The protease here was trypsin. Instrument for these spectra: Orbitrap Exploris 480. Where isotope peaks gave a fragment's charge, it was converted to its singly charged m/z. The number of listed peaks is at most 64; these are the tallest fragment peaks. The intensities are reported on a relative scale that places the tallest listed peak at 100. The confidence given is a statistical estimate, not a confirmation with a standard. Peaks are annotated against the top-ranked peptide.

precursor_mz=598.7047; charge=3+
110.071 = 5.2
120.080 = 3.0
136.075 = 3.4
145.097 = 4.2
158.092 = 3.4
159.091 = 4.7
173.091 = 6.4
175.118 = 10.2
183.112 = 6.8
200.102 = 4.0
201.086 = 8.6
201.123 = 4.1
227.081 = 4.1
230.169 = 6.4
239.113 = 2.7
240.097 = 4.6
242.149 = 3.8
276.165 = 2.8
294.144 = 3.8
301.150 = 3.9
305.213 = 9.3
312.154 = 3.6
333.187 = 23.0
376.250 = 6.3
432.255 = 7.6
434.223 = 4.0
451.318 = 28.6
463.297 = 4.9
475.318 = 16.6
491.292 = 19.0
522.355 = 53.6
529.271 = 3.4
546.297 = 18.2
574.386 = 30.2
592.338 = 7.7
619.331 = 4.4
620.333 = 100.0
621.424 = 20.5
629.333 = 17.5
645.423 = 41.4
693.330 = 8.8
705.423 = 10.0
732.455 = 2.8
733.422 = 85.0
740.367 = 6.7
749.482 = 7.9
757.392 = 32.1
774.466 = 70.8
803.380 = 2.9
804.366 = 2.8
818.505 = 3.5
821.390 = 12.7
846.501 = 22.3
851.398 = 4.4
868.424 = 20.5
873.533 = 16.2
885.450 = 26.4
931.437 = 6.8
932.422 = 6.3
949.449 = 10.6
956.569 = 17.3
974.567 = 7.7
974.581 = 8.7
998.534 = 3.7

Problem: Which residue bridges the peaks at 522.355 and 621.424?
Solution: The residue mass of valine (V) is 99.068, which matches the gap of 99.069.

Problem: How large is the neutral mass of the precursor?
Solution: 1793.092 Da, obtained as 3 × (m/z − 1.00728).

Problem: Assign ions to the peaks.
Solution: 451.318 -> y1; 522.355 -> y2; 621.424 -> y3; 749.482 -> y4; 376.250 -> b1; 475.318 -> b2; 574.386 -> b3; 645.423 -> b4; 774.466 -> b5; 873.533 -> b6; 974.581 -> b7; 732.455 -> y4-NH3; 956.569 -> b7-H2O; 301.150 -> internal-TAQ; 305.213 -> whole tag

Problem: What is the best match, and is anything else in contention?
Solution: (tmtpro)-AVVAEVTAQVAK(tmtpro)
Reliability: 0.99

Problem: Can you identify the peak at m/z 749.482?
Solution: The ion y4 accounts for m/z 749.482: the last 4 residues (QVAK), charge 1+.

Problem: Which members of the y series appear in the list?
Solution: y1, y2, y3 and y4.